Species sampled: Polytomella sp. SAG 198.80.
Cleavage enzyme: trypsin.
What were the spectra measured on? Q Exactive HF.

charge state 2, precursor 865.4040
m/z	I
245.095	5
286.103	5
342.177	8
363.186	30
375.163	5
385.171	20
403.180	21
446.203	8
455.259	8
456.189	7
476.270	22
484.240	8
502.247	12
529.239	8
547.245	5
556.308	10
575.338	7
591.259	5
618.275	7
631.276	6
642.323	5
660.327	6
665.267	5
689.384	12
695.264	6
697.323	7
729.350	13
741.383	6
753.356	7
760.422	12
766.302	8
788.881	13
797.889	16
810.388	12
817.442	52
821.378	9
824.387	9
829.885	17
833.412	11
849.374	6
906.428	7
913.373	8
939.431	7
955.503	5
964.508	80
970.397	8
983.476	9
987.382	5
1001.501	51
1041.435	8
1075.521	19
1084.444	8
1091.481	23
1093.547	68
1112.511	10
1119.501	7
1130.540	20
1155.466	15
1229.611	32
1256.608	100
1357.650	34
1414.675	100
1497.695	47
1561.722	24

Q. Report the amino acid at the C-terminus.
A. Lysine (K)

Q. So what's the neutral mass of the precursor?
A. Multiplying (m/z − 1.00728) by 2 gives a neutral mass of 1728.793 Da.

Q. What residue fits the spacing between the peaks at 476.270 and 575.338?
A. A gap of 99.068 fits valine (V), residue mass 99.068.

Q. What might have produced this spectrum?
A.
1. APM[Oxidation]GTYEFGANVISEK (confidence 99%)

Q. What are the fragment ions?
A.
245.095,int(PM[Oxidation])
342.177,int(GANV)
363.186,y3
456.189,b5-H2O
476.270,y4
575.338,y5
689.384,y6
695.264,int(PM[Oxidation]GTYE)
760.422,y7
766.302,b7
797.889,y15-CH4SO++
817.442,y8
821.378,y15-NH3++
829.885,y15++
833.412,precursor-CH4SO++
849.374,b8-CH4SO
913.373,b8
964.508,y9
970.397,b9
1041.435,b10
1075.521,y10-H2O
1091.481,b11-CH4SO
1093.547,y10
1155.466,b11
1256.608,y11
1357.650,y12
1414.675,y13
1561.722,y14

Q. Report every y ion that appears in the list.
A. y3, y4, y5, y6, y7, y8, y9, y10, y11, y12, y13, y14 and y15.